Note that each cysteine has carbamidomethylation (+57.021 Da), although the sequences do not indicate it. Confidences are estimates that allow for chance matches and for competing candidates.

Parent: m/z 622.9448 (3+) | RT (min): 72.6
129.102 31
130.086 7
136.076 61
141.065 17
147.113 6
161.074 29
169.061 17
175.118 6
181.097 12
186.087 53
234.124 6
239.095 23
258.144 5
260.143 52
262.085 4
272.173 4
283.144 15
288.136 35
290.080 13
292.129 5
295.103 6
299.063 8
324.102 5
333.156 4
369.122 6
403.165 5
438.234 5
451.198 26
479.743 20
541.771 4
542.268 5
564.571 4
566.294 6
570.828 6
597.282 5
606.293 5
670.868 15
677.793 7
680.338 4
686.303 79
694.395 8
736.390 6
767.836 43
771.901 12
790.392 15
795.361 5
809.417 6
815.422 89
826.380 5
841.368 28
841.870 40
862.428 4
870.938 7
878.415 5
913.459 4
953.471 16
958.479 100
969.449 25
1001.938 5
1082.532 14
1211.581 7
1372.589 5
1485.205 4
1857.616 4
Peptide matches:
1. ANFYCELCDKQYQK (confident, 99%)
PTMs: only the fixed ones
Elemental formula: C81H119N21O26S2
Theoretical neutral mass: 1865.8077 Da
Precursor error: +2.6 ppm
Cleavages seen: 11 of 13
From protein: G patch domain-containing protein 8 (GPATCH8, Q9UKJ3)
Residues: 134-147
Protein's organism: Homo sapiens
Order not shown by the fragments: A1-N2, Y12-Q13
What each peak is:
y10++	686.303
immonium Y	136.076
b2	186.087
y11++	767.836
y12++ isotope	841.870
y1-H2O	129.102
y12++	841.368
y7	969.449
b2-NH3	169.061
y8	1082.532
y5	694.395
y10-NH3++	677.793
y9	1211.581
y1-NH3	130.086
y1	147.113
y6	809.417
y4	566.294
y9-H2O++	597.282
y2-NH3	258.144
y9++	606.293
internal CEL	403.165
y3	438.234
y8++ isotope	542.268
b3	333.156
y8++	541.771

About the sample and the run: Source species: Homo sapiens. Sample details: strain: HEK293T; material: cells. The enzyme used for digestion was trypsin. Note that fragmentation was by HCD.